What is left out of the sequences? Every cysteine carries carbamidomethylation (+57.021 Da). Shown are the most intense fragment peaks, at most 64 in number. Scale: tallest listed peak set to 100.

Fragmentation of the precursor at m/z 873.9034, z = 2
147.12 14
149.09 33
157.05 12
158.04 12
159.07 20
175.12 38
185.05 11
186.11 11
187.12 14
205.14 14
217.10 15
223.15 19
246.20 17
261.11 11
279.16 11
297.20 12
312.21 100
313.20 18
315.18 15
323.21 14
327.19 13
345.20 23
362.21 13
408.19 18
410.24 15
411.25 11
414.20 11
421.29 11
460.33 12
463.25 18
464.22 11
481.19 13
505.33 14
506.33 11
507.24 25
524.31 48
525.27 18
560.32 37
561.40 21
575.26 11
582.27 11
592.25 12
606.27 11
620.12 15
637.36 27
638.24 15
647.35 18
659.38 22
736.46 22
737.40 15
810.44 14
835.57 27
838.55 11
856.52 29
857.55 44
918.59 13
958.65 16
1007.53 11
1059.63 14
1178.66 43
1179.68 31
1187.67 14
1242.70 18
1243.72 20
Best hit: TDQCPYM[+15.9949]VVLPDHR
Match confidence: confident
PTMs: oxidation on M7
Mass error: +3.3 ppm
Intensity explained: 35%
Backbone bonds with an ion: 9 of 13
Protein: Uncharacterized protein (Tb09.160.0760, Q38FW3)
Organism: Trypanosoma brucei
Precursor neutral mass: 1745.792 Da
Fragment assignments:
- 312.21: y2
- 524.31: y4
- 175.12: y1
- 637.36: y5
- 835.57: y7
- 507.24: y4-NH3
- 345.20: b3
- 736.46: y6
- 525.27: y4 13C
- 1242.70: y10
- 217.10: b2
- 638.24: y5 13C
- 410.24: y3-NH3
- 505.33: b4
- 327.19: b3-H2O
- 157.05: y1-H2O

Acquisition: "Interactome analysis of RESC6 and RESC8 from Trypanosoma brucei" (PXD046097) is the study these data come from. Species of origin: Trypanosoma brucei. The study asks how the organizer protein RESC14 shapes protein interactions within the RNA editing substrate binding complex in Trypanosoma brucei mitochondria. RESC6 and RESC8 were TurboID-tagged in a RESC14 RNAi background, biotinylated mitochondrial proteins were pulled down with streptavidin, and the parental 29-13 cells served as the negative control. Sample details: strain: procyclic form 29-13; material: mitochondrial extract; extract: streptavidin pulldown of biotinylated proteins; genotype: RESC8-TurboID, RESC14 RNAi. Protease for the digest: trypsin. Run on Orbitrap Fusion Lumos, fragmented with HCD. Low-resolution MS/MS; allow 0.5 m/z on fragment masses.